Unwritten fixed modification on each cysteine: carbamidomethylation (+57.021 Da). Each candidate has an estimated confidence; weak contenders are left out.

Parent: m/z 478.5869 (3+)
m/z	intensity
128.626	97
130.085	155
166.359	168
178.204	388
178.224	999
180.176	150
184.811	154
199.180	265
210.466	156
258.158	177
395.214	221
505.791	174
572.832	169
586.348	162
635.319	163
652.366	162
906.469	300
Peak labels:
m/z 130.085: y1-NH3
m/z 199.180: a2
m/z 635.319: y4
m/z 906.469: y7
Candidates, best first:
1. LIDWSALMDK[GG]K (50%)
2. LIDWSALMDKK[GG] (10%)
3. anything else (40%)
The fragments leave the site open.

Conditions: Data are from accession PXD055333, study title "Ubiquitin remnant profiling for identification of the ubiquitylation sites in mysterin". Sample: Homo sapiens. Experimental condition: strain: HEK293T; material: cells; genotype: mysterin RZ finger mutant (H4509A) overexpression; extract: K-ε-GG ubiquitin remnant peptide enrichment. Digestion protease: trypsin. Instrument and fragmentation method: Orbitrap Fusion Lumos, HCD.